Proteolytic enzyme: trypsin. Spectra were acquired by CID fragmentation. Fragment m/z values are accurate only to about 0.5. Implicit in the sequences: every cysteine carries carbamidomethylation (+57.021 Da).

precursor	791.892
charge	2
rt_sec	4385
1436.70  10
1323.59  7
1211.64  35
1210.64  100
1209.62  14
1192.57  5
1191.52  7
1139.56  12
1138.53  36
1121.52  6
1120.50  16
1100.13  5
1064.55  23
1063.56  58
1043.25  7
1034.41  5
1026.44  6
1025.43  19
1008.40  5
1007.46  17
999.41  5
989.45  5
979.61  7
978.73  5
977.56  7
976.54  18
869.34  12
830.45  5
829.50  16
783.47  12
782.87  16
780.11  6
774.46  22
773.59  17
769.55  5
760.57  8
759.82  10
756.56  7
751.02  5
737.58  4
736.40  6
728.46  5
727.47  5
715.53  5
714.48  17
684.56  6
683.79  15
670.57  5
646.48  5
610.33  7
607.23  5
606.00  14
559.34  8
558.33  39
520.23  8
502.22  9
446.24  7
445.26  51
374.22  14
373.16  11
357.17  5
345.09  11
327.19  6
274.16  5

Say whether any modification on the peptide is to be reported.
Yes, it has oxidation on M7.

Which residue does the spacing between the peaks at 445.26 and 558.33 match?
The difference is 113.07, which corresponds to leucine or isoleucine (L/I), residue mass 113.08.

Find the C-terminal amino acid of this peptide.
Lysine, i.e. K.

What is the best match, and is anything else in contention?
TDGVFSM(ox)DGVIANLK
Probability correct: 99%
Not ruled out: nothing close

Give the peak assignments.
{"274.16": "b3", "345.09": "a4", "357.17": "y3-NH3", "373.16": "b4", "374.22": "y3", "445.26": "y4", "446.24": "y4+i", "502.22": "b5-H2O", "520.23": "b5", "558.33": "y5", "559.34": "y5+i", "606.00": "y11^2", "683.79": "y13^2", "714.48": "y7", "715.53": "y7+i", "736.40": "b7-H2O", "782.87": "precursor-H2O^2", "829.50": "y8", "830.45": "y8+i", "869.34": "b8", "976.54": "y9", "977.56": "y9+i", "1007.46": "b10-H2O", "1008.40": "b10-H2O+i", "1025.43": "b10", "1026.44": "b10+i", "1063.56": "y10", "1064.55": "y10+i", "1120.50": "b11-H2O", "1138.53": "b11", "1139.56": "b11+i", "1191.52": "b12-H2O", "1209.62": "b12", "1210.64": "y11", "1211.64": "y11+i", "1323.59": "b13", "1436.70": "b14"}